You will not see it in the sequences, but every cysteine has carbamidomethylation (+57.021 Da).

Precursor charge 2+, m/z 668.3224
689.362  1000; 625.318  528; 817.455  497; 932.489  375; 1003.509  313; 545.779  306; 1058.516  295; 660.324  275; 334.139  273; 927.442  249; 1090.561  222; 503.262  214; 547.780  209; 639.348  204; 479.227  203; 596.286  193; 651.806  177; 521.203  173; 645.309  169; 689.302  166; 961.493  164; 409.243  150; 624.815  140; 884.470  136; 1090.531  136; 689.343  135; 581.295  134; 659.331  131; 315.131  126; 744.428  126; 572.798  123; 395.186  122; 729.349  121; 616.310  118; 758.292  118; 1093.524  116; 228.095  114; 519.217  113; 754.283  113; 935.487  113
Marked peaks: 479.227: y4, 689.362: y6, 817.455: y7, 932.489: y8, 1003.509: y9, 1090.561: y10, 545.779: y10^2, 581.295: y11^2, 624.815: y12^2, 1058.516: b11, 572.798: y11-NH3^2, 616.310: y12-NH3^2, 228.095: b3-H2O, 315.131: b4-H2O, 927.442: b10-NH3, 659.331: p-H2O^2
Ranking:
* SSASADKPLSNMK	high, 99%
Elemental formula: C54H94N16O21S
Precursor error: -14.8 ppm
Intensity explained: 51%
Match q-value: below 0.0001
Taxon: Homo sapiens

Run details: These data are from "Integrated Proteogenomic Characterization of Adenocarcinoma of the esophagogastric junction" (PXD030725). Source organism: Homo sapiens. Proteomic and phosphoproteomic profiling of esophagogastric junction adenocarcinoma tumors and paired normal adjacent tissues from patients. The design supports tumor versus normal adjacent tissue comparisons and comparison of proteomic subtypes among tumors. Experimental condition: material: esophagogastric junction tissue. Proteins were proteolysed with trypsin. Instrument | autoflex.